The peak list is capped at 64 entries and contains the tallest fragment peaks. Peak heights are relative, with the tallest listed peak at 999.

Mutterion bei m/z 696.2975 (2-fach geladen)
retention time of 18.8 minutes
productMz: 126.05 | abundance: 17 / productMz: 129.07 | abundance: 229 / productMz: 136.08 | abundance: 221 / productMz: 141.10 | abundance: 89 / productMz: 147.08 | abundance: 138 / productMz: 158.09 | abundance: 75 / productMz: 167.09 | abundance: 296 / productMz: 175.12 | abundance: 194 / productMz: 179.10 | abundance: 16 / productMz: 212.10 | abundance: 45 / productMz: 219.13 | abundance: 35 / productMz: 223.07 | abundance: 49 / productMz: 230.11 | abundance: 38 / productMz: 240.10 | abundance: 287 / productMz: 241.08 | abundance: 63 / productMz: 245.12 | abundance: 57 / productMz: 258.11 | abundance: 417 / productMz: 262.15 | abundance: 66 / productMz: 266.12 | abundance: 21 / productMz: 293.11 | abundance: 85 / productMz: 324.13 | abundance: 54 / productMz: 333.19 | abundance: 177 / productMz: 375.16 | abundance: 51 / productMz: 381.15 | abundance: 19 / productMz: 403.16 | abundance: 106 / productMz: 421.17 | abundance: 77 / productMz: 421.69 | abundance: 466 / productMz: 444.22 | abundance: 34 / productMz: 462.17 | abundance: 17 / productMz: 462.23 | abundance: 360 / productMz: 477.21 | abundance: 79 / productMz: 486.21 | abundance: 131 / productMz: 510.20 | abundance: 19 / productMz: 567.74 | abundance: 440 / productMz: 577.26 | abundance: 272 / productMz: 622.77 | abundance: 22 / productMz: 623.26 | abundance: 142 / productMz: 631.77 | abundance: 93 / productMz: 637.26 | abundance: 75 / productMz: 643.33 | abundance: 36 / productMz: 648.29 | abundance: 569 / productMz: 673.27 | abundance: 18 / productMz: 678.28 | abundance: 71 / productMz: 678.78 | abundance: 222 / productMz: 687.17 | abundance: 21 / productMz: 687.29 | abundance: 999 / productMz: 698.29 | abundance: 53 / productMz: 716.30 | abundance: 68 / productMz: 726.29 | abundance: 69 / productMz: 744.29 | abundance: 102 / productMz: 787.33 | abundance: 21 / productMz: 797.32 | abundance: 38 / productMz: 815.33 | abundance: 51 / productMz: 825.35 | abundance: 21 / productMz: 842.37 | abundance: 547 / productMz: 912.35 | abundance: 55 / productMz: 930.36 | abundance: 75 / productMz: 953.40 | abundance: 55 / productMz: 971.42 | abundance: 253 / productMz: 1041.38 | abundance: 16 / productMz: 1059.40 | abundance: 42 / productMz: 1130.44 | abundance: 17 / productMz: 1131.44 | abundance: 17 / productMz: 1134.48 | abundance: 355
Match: EQYEH[+57.0215]ADEASR
P(correct): 0.90
Mods: carbamidomethylation on H5 | Chemical formula: C56H82N18O24 | Calculated mass: 1390.5749 Da | Share of listed intensity explained: 83% | Bonds covered: 10 of 10 | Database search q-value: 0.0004 | Source protein: Filensin (BFSP1, Q12934) | Position in protein: 13-23 | Stretches of unproven order: none
Peak assignments:
productMz: 126.05 | abundance: 17 | ann: ? / productMz: 129.07 | abundance: 229 | ann: ? / productMz: 136.08 | abundance: 221 | ann: imm. Y / productMz: 141.10 | abundance: 89 | ann: ? / productMz: 147.08 | abundance: 138 | ann: ? / productMz: 158.09 | abundance: 75 | ann: y1-NH3 / productMz: 167.09 | abundance: 296 | ann: ? / productMz: 175.12 | abundance: 194 | ann: y1 / productMz: 179.10 | abundance: 16 | ann: ? / productMz: 212.10 | abundance: 45 | ann: ? / productMz: 219.13 | abundance: 35 | ann: ? / productMz: 223.07 | abundance: 49 | ann: ? / productMz: 230.11 | abundance: 38 | ann: a2 / productMz: 240.10 | abundance: 287 | ann: b2-H2O / productMz: 241.08 | abundance: 63 | ann: b2-NH3 / productMz: 245.12 | abundance: 57 | ann: y2-NH3 / productMz: 258.11 | abundance: 417 | ann: b2 / productMz: 262.15 | abundance: 66 | ann: y2 / productMz: 266.12 | abundance: 21 | ann: int(H[+57.0215]A) / productMz: 293.11 | abundance: 85 | ann: int(YE) / productMz: 324.13 | abundance: 54 | ann: int(EH[+57.0215]) / productMz: 333.19 | abundance: 177 | ann: y3 / productMz: 375.16 | abundance: 51 | ann: ? / productMz: 381.15 | abundance: 19 | ann: int(H[+57.0215]AD) / productMz: 403.16 | abundance: 106 | ann: b3-H2O / productMz: 421.17 | abundance: 77 | ann: b3 / productMz: 421.69 | abundance: 466 | ann: y7^2+ / productMz: 444.22 | abundance: 34 | ann: y4-H2O / productMz: 462.17 | abundance: 17 | ann: ? / productMz: 462.23 | abundance: 360 | ann: y4 / productMz: 477.21 | abundance: 79 | ann: y8-H2O^2+ / productMz: 486.21 | abundance: 131 | ann: y8^2+ / productMz: 510.20 | abundance: 19 | ann: int(EH[+57.0215]AD) / productMz: 567.74 | abundance: 440 | ann: y9^2+ / productMz: 577.26 | abundance: 272 | ann: y5 / productMz: 622.77 | abundance: 22 | ann: y10-H2O^2+ / productMz: 623.26 | abundance: 142 | ann: y10-NH3^2+ / productMz: 631.77 | abundance: 93 | ann: y10^2+ / productMz: 637.26 | abundance: 75 | ann: ? / productMz: 643.33 | abundance: 36 | ann: ? / productMz: 648.29 | abundance: 569 | ann: y6 / productMz: 673.27 | abundance: 18 | ann: ? / productMz: 678.28 | abundance: 71 | ann: ? / productMz: 678.78 | abundance: 222 | ann: ? / productMz: 687.17 | abundance: 21 | ann: ? / productMz: 687.29 | abundance: 999 | ann: p-H2O^2+ / productMz: 698.29 | abundance: 53 | ann: ? / productMz: 716.30 | abundance: 68 | ann: a5 / productMz: 726.29 | abundance: 69 | ann: b5-H2O / productMz: 744.29 | abundance: 102 | ann: b5 / productMz: 787.33 | abundance: 21 | ann: a6 / productMz: 797.32 | abundance: 38 | ann: b6-H2O / productMz: 815.33 | abundance: 51 | ann: b6 / productMz: 825.35 | abundance: 21 | ann: y7-NH3 / productMz: 842.37 | abundance: 547 | ann: y7 / productMz: 912.35 | abundance: 55 | ann: b7-H2O / productMz: 930.36 | abundance: 75 | ann: b7 / productMz: 953.40 | abundance: 55 | ann: y8-H2O / productMz: 971.42 | abundance: 253 | ann: y8 / productMz: 1041.38 | abundance: 16 | ann: b8-H2O / productMz: 1059.40 | abundance: 42 | ann: b8 / productMz: 1130.44 | abundance: 17 | ann: b9 / productMz: 1131.44 | abundance: 17 | ann: b9 iso1 / productMz: 1134.48 | abundance: 355 | ann: y9

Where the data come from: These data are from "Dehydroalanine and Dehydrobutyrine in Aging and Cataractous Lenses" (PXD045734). The sample under study is from Homo sapiens. Recorded for this sample: material: lens fiber cells; extract: urea-insoluble fraction; lens region: cortex. Peptides were produced with trypsin as the protease. The measurements used Q Exactive as the mass spectrometer and HCD for fragmentation.